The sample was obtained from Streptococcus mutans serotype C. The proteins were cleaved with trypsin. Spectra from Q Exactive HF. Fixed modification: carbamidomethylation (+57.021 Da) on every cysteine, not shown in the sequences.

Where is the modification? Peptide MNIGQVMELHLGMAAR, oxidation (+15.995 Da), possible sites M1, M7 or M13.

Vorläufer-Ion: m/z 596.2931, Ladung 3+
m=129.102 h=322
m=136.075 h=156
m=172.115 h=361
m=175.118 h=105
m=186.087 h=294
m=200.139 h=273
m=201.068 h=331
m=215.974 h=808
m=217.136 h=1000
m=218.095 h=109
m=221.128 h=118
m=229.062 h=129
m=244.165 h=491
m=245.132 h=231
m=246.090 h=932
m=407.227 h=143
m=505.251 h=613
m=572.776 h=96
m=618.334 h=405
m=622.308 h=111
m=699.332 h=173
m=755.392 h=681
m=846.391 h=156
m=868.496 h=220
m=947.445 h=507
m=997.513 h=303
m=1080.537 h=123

Assigned site M7: MNIGQVM[Oxidation]ELHLGMAAR. The signal assigned to b2 at 246.090, y10^2 at 572.776 and y11^2 at 622.308 is compatible with M7 and not with M1. With the modification on M7 there is a fit to y5 at 505.251, y6 at 618.334 and y7 at 755.392; with it on M13 there is not.

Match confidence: probable, 90%
Annotation: 246.090 -> b2; 755.392 -> y7; 505.251 -> y5; 618.334 -> y6; 997.513 -> y9; 186.087 -> int. GQ; 868.496 -> y8; 229.062 -> b2-NH3; 622.308 -> y11^2; 218.095 -> a2; 175.118 -> y1; 572.776 -> y10^2